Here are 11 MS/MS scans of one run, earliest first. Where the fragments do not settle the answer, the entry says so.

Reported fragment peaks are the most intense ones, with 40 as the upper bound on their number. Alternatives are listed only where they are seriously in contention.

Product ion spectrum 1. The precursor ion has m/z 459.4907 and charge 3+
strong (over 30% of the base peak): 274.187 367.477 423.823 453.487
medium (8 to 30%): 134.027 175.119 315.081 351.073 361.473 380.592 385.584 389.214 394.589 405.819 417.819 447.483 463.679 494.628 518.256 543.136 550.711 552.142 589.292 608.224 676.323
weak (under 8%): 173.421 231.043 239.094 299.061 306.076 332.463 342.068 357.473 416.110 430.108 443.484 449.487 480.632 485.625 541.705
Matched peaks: 175.119 y1 | 274.187 y2 | 389.214 y3 | 518.256 y4 | 589.292 y5 | 676.323 y6 | 463.679 y8^2 | 550.711 y10^2 | 367.477 y10^3 | 608.224 y11^2 | 405.819 y11^3 | 541.705 y10-H2O^2 | 134.027 a1 | 453.487 parent-H2O^3
Top candidate: C[Carboxymethyl]DSSPDSAEDVR, carrying a calcium ion in place of two protons (+37.947 Da) at an undetermined site
Estimated confidence: 0.90
Precursor neutral mass: 1375.450 Da

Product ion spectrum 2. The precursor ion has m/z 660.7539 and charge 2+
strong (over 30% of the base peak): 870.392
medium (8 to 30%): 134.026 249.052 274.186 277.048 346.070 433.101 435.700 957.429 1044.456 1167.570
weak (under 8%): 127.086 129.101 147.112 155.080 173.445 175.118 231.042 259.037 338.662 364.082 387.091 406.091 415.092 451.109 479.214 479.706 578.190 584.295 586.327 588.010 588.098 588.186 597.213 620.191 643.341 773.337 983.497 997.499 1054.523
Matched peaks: 175.118 y1 | 274.186 y2 | 338.662 y6^2 | 773.337 y7 | 870.392 y8 | 435.700 y8^2 | 957.429 y9 | 479.214 y9^2 | 1044.456 y10 | 277.048 b2 | 364.082 b3 | 451.109 b4 | 259.037 b2-H2O | 346.070 b3-H2O | 433.101 b4-H2O | 134.026 a1 | 249.052 a2 | 597.213 internal PD[Dehydrated]SAED
Top candidate: C[Carboxymethyl]DSSPD[Dehydrated]SAEDVR
Estimated confidence: 0.30
Next best: C[Carboxymethyl]DSSPDSAED[Dehydrated]VR (0.25); C[Carboxymethyl]DSSPDS[Dehydrated]AEDVR (0.15); C[Carboxymethyl]DSSPDSAE[Dehydrated]DVR (0.15)
The doubt is over which residue is modified.
Precursor neutral mass: 1319.493 Da

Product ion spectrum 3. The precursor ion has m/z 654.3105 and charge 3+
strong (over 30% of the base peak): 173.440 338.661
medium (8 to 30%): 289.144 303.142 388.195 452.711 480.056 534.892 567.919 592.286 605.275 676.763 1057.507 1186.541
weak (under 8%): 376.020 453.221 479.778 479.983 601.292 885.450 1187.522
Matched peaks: 885.450 y7 | 1057.507 y9 | 1186.541 y10 | 605.275 b5 | 303.142 b5^2 | 338.661 b6^2 | 388.195 b7^2 | 452.711 b8^2 | 676.763 b12^2
Top candidate: QQT[Dehydrated]QHAVEGDC[Carboxymethyl]DIHVLK
Estimated confidence: 0.35
Precursor neutral mass: 1959.910 Da

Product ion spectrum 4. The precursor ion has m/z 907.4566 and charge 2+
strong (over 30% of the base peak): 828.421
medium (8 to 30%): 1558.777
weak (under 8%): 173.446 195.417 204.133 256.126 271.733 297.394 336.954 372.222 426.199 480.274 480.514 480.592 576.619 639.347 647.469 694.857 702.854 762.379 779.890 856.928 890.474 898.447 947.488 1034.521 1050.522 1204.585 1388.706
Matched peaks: 204.133 y2 | 372.222 y4 | 639.347 y7 | 890.474 y10 | 947.488 y11 | 1034.521 y12 | 1388.706 y16 | 694.857 y16^2 | 1558.777 y18 | 779.890 y18^2 | 828.421 y19^2 | 856.928 y20^2 | 256.126 b3 | 426.199 b5 | 762.379 b9-H2O | 898.447 parent-H2O^2
Top candidate: TGPP[Oxidation]GPSGISGPPGPP[Oxidation]GPAGK
Estimated confidence: 0.65
Precursor neutral mass: 1812.899 Da

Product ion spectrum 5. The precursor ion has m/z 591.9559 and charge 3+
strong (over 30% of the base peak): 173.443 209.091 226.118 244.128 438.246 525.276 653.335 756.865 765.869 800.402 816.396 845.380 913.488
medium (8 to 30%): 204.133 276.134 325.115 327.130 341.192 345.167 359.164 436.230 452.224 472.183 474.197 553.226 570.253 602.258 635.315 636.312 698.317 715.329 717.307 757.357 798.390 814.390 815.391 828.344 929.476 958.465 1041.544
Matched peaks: no assignments
Top candidate: none found
Precursor neutral mass: 1772.846 Da

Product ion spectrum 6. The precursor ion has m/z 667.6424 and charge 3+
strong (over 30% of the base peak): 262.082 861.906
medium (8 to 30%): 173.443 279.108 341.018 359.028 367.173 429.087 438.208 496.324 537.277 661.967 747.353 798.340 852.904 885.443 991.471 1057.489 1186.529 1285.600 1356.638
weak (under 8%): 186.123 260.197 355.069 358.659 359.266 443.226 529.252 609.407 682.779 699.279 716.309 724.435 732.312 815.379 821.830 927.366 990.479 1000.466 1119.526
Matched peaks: no assignments
Top candidate: none found
Precursor neutral mass: 1999.905 Da

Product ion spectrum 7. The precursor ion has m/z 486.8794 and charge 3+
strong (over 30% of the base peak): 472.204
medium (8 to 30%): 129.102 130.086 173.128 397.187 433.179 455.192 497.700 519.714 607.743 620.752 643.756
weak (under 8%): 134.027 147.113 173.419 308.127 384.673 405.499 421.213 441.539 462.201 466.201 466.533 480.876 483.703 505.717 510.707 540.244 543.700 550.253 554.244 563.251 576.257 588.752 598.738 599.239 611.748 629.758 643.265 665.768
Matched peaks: 147.113 y1 | 308.127 y2 | 421.213 y3 | 550.253 y4 | 510.707 y8^2 | 629.758 y10^2 | 455.192 b8^2 | 519.714 b9^2 | 576.257 b10^2 | 129.102 y1-H2O | 130.086 y1-NH3 | 620.752 y10-H2O^2 | 173.128 a2 | 480.876 parent-H2O^3
Top candidate: SLHTLFGDELC[Carboxymethyl]K plus a calcium ion in place of two protons (+37.947 Da), site not determined
Estimated confidence: 0.90
Protein match: Albumin (ALB, P02769)
Organism: Bos taurus
Precursor neutral mass: 1457.616 Da

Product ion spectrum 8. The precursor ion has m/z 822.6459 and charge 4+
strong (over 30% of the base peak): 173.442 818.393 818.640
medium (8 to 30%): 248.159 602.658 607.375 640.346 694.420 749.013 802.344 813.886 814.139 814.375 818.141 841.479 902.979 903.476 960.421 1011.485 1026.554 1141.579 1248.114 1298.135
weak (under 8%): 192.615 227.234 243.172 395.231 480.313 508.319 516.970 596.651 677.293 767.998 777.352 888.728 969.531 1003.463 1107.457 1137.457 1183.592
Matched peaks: 248.159 y2 | 395.231 y3 | 508.319 y4 | 607.375 y5 | 694.420 y6 | 841.479 y7 | 969.531 y8 | 1026.554 y9 | 1141.579 y10 | 902.979 y15^2 | 1183.592 y20^2 | 1248.114 y21^2 | 677.293 b6-NH3 | 818.141 parent-H2O^4 | 818.393 parent-NH3^4 | 818.640 parent-NH3^4+i | 903.476 y15^2+i
Top candidate: QQTQHAVEGDC[Carboxymethyl]DIHVLK[Carboxymethyl]QDGQFSVLFTK
Estimated confidence: 0.35
Precursor neutral mass: 3286.554 Da

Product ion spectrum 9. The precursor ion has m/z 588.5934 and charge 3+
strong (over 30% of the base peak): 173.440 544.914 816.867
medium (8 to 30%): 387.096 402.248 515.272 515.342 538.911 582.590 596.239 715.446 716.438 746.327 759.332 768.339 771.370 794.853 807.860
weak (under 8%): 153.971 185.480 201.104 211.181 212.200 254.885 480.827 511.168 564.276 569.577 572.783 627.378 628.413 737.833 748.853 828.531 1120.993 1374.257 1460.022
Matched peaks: 402.248 y3 | 628.413 y5 | 715.446 y6 | 828.531 y7 | 572.783 y9^2 | 768.339 y12^2 | 816.867 y13^2 | 544.914 y13^3 | 564.276 y9-NH3^2 | 759.332 y12-H2O^2 | 807.860 y13-H2O^2 | 201.104 a2 | 582.590 parent-H2O^3
Top candidate: MPC[Carboxymethyl]TEDYLSLILNR, carrying a calcium ion in place of two protons (+37.947 Da) at an undetermined site
Estimated confidence: 0.90
Protein match: Albumin (ALB, P02769)
Organism: Bos taurus
Precursor neutral mass: 1762.758 Da

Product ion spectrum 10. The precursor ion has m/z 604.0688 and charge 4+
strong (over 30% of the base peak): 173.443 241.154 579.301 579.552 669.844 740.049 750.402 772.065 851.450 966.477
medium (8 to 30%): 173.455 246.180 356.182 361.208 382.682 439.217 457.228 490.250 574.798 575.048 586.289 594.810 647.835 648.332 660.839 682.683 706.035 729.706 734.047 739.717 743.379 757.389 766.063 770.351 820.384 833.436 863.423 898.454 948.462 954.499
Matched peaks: no assignments
Top candidate: no reliable match
Precursor neutral mass: 2412.246 Da

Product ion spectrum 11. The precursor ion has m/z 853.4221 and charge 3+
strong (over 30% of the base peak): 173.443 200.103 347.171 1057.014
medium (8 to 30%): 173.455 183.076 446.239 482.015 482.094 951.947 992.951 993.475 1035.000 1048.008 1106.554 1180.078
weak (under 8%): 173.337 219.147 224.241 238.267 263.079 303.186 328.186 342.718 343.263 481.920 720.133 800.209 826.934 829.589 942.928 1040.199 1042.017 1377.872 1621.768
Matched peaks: 951.947 y18^2 | 1057.014 y20^2 | 1106.554 y21^2 | 1180.078 y22^2 | 200.103 b2 | 347.171 b3 | 446.239 b4 | 942.928 y18-H2O^2 | 1048.008 y20-H2O^2 | 183.076 b2-NH3
Top candidate: AQFVPLPVSVSVEFAVAATDC[Carboxymethyl]IAK with a calcium ion in place of two protons (+37.947 Da); the site is not settled
Estimated confidence: 0.40
Precursor neutral mass: 2557.244 Da

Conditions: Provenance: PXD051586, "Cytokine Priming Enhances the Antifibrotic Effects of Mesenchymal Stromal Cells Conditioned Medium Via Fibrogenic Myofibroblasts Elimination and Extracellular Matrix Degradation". The sample comes from Homo sapiens. Sample details: strain: adipose-derived mesenchymal stromal cells; material: conditioned medium; treatment: none (resting); extract: proteins retained on 3 kDa filter. Digest: trypsin. MS instrument: Orbitrap Fusion.